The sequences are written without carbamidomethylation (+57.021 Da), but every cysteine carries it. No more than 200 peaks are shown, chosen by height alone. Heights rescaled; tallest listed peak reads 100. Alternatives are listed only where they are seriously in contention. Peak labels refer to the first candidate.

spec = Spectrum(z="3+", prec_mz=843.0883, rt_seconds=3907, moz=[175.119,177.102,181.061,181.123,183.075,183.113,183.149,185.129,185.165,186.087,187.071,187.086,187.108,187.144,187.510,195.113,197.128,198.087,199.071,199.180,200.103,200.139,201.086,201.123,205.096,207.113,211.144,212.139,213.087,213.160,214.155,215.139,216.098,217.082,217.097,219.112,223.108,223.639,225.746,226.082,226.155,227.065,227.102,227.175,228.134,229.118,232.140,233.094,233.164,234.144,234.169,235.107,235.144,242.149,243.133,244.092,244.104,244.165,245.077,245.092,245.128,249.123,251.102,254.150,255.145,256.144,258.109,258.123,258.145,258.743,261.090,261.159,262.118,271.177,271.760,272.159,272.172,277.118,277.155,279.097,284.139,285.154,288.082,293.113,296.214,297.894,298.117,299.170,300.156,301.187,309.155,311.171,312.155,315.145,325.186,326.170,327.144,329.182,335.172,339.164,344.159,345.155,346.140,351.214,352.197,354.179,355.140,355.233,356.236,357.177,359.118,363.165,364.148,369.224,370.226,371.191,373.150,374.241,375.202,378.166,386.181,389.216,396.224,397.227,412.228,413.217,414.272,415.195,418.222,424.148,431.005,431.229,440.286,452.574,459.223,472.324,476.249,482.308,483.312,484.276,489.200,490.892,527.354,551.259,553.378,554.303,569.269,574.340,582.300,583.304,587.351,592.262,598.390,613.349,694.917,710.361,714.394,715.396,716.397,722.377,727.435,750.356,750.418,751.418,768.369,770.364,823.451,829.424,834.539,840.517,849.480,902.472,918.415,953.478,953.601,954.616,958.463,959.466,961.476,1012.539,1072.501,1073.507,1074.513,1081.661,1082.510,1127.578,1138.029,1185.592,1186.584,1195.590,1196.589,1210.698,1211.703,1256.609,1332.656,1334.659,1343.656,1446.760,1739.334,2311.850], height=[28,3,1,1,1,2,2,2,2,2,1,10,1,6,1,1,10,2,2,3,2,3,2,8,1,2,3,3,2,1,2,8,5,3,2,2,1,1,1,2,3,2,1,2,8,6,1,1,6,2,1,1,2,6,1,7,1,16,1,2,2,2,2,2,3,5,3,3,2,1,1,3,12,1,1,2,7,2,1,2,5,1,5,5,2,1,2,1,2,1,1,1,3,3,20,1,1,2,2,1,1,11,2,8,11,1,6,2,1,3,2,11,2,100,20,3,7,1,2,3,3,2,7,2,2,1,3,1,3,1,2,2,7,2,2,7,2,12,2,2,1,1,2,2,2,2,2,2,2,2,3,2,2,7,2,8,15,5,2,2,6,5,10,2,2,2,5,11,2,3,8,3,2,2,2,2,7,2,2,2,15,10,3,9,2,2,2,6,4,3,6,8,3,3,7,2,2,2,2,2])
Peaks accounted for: 175.12 is y1 | 183.15 is int. IP-CO | 187.07 is b2 | 195.11 is int. PP | 197.13 is int. PV | 199.07 is int. DT-H2O | 200.10 is int. QA | 200.14 is int. VQ-CO | 211.14 is int. IP | 214.16 is int. QL-CO | 216.10 is int. NE-CO | 217.08 is int. DT | 226.08 is int. NE-H2O | 227.07 is int. ED-H2O | 228.13 is int. VQ | 233.09 is int. TM | 233.16 is int. LF-CO | 234.17 is int. LF-CO 13C | 242.15 is int. QL | 244.09 is int. NE | 245.08 is int. ED | 255.15 is y2-NH3 | 256.14 is int. WP-CO | 258.12 is int. AW | 261.16 is int. LF | 272.17 is y2 | 284.14 is int. WP | 299.17 is int. VQA | 315.15 is int. WQ | 325.19 is int. PVQ | 339.16 is int. INE-H2O | 345.16 is a3 | 351.21 is y3-H2O | 352.20 is y3-NH3 | 355.14 is b3-H2O | 357.18 is int. INE | 359.12 is int. NED | 369.22 is y3 | 370.23 is y3 13C | 373.15 is b3 | 374.24 is int. LFI | 375.20 is int. FIN | 386.18 is int. QAW | 389.22 is int. QLF | 396.22 is int. PVQA | 397.23 is int. PVQA 13C | 482.31 is y4 | 483.31 is y4 13C | 551.26 is b5-H2O | 569.27 is b5 | 582.30 is int. PVQAW | 613.35 is y5 | 710.36 is int. PVQAWQ | 714.39 is y6 | 715.40 is y6 13C | 716.40 is y6 13C2 | 750.36 is b7-H2O | 768.37 is b7 | 829.42 is y7 | 958.46 is y8 | 959.47 is y8 13C | 1072.50 is y9 | 1073.51 is y9 13C | 1074.51 is y9 13C2 | 1082.51 is b9 | 1185.59 is y10 | 1195.59 is b10 | 1332.66 is y11
Putative IDs:
1) EGWPVQAWQLFINEDTMIPPR	secure, 99%
Modified residues: none
Elemental formula: C117H171N29O32S
Bond coverage: 16 of 20
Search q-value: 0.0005

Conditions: Digest: trypsin. The spectra come from Q Exactive, and fragmentation was by HCD.